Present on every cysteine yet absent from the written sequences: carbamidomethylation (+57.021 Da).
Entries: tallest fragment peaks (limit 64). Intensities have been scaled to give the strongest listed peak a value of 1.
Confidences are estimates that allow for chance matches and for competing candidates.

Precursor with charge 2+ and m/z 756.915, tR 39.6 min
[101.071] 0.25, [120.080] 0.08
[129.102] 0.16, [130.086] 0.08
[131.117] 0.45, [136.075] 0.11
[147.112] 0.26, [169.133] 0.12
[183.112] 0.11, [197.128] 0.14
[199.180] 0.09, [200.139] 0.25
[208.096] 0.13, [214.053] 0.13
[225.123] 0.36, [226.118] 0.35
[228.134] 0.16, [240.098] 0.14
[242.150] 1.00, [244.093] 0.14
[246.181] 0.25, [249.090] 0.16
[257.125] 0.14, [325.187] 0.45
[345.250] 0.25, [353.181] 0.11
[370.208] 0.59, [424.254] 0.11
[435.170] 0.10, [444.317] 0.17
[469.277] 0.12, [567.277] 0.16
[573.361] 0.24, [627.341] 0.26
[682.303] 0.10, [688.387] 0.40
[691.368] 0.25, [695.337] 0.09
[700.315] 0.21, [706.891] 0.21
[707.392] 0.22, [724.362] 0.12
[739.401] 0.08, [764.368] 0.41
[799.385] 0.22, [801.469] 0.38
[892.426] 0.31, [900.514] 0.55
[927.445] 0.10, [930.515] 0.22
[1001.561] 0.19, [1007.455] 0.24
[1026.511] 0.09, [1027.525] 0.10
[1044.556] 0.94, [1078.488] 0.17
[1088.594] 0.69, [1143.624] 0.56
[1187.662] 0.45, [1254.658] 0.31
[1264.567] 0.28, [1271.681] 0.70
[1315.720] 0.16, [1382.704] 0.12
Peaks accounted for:
147.112	y1 +K
246.181	y2 +V
345.250	y3 +V
444.317	y4 +V
573.361	y5 +E
688.387	y6 +D
801.469	y7 +L
930.515	y8 +E
1044.556	y9 +N
1143.624	y10 +V
1271.681	y11 +Q
242.150	b2 +LQ
370.208	b3 +Q
469.277	b4 +V
129.102	y1-H2O
130.086	y1-NH3
1027.525	y9-NH3
1254.658	y11-NH3
627.341	y11-H2O^2
1382.704	y12-NH3
691.368	y12-H2O^2
225.123	b2-NH3
353.181	b3-NH3
695.337	b6-NH3
200.139	internal-QV-CO
228.134	internal-QV
244.093	internal-NE
257.125	internal-QQ
101.071	immonium Q
Sequence: LQQVNELDEVVVK
P(correct): 99%
Mods: none | Calculated mass: 1511.8195 Da | Share of listed intensity explained: 54% | Residues whose order the peaks leave open: L1-Q2
Apparently also in the isolation window: VPQVSTPTLVEVSR/2 at m/z 756.42, with b2 197.128, b3 325.187, b4 424.254, y8 900.514, y9 1001.561, y10 1088.594, y11 1187.662, y12 1315.720

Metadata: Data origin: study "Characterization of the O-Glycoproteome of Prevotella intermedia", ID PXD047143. The sample derives from Prevotella intermedia ATCC 25611 = DSM 20706. The proteins had been digested by trypsin. Spectra from Orbitrap Fusion Lumos.